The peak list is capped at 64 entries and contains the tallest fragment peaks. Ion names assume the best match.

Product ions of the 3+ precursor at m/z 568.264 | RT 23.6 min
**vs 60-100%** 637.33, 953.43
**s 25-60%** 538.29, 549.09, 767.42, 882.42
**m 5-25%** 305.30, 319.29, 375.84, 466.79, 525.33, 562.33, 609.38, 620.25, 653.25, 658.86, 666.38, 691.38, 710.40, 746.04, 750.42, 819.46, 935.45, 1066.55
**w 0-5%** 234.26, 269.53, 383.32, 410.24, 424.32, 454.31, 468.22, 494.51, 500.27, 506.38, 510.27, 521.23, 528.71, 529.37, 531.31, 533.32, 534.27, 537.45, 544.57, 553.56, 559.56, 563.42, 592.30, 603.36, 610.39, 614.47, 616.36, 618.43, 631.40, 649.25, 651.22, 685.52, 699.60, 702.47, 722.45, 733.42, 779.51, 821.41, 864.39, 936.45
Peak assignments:
234.26	y2
305.30	y3
424.32	b4
521.23	b5-17
525.33	y5
538.29	b5
609.38	b13-18(2+) or a6
618.43	b13(2+)
620.25	b6-17
637.33	b6
710.40	y7
733.42	b7-17
750.42	b7
767.42	y8
821.41	b8
882.42	y9
935.45	y10-18
953.43	y10
1066.55	y11
Interpretation: HDNGNVIADGGQGYASK
Posterior probability: 99%
Bonds covered: 11 of 16; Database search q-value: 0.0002; Observed mass: 1701.770 Da; Order not shown by the fragments: H1-G4, G11-Q12, S16-K17

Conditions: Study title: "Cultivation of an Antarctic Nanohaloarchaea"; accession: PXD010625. Conditions of this sample: run type: fraction series; organism: Candidatus Nanohaloarchaeum antarcticus with Halorubrum lacusprofundi (enrichment co-culture); material: cells (whole cell protein extract); extract: SDS-PAGE gel slice, in-gel trypsin digest; fraction: gel slice below 52 kDa. Proteolysis was carried out with trypsin. Instrument used: Orbitrap Fusion Lumos. The fragment scans are low resolution (about ±0.5 m/z).